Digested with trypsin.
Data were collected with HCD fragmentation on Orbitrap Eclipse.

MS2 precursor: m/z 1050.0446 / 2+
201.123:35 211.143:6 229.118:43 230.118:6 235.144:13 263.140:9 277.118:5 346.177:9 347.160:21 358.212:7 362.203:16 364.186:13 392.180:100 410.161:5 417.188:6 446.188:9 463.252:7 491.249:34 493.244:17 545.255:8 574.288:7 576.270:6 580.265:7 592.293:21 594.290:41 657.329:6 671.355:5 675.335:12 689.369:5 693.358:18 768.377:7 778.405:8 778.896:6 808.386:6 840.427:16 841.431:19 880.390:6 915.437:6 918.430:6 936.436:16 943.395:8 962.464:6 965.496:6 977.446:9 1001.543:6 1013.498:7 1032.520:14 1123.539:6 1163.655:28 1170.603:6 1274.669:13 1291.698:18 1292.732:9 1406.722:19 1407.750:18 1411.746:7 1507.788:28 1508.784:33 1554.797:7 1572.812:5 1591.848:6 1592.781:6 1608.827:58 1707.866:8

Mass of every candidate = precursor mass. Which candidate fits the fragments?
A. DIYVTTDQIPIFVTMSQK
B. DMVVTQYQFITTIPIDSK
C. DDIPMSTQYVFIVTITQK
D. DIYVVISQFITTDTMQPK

A fits best.

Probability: 0.90
Ion assignments: 201.123 a2, 211.143 internal IP, 229.118 b2, 235.144 internal YV-CO, 263.140 internal YV, 358.212 internal PIF, 362.203 y3, 364.186 a3, 392.180 b3, 446.188 internal TTDQ, 463.252 a4, 491.249 b4, 493.244 y4, 574.288 b5-H2O, 576.270 y5-H2O, 592.293 b5, 594.290 y5, 675.335 b6-H2O, 689.369 internal PIFVTM, 840.427 y7, 918.430 b8-H2O, 936.436 b8, 1163.655 y10, 1274.669 y11-NH3, 1291.698 y11, 1406.722 b12, 1507.788 y13, 1508.784 y13 isotope, 1608.827 y14